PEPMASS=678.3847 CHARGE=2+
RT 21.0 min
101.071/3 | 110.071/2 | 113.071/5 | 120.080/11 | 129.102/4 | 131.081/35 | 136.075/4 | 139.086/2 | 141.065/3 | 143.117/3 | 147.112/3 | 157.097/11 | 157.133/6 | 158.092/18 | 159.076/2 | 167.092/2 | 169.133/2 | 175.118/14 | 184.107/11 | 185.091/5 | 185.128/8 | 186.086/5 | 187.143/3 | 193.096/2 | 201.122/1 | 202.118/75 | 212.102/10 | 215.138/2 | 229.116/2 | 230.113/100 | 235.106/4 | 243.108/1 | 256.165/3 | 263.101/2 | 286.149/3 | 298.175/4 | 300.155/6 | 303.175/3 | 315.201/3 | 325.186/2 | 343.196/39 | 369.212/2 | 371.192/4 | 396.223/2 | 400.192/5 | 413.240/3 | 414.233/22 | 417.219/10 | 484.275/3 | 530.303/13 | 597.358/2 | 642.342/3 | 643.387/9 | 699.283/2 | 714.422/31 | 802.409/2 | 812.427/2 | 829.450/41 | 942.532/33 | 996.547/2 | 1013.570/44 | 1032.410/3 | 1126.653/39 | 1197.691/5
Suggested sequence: (cam)-TALAIDAIINQR
Match confidence: high
Next best: none found
Chemical formula: C58H102N18O19
Calculated mass: 1354.7569 Da
Error: -1.5 ppm
Bond coverage: 11 of 11
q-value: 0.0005
Peak assignments:
101.071 → imm. Q
131.081 → a1
157.133 → AL-CO internal
158.092 → y1-NH3
159.076 → b1
175.118 → y1
185.128 → AL internal
201.122 → ID-CO internal
202.118 → a2
212.102 → b2-H2O
229.116 → ID internal
230.113 → b2
243.108 → NQ internal
256.165 → ALA internal
286.149 → y2-NH3
300.155 → AID internal
303.175 → y2
315.201 → a3
325.186 → b3-H2O
343.196 → b3
371.192 → AIDA internal
396.223 → b4-H2O
400.192 → y3-NH3
413.240 → LAID internal
414.233 → b4
417.219 → y3
530.303 → y4
642.342 → b6
643.387 → y5
714.422 → y6
812.427 → y7-NH3
829.450 → y7
942.532 → y8
996.547 → y9-NH3
1013.570 → y9
1126.653 → y10
1197.691 → y11

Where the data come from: The protein sample was treated with trypsin for digestion. Recorded with HCD fragmentation (instrument: Q Exactive HF).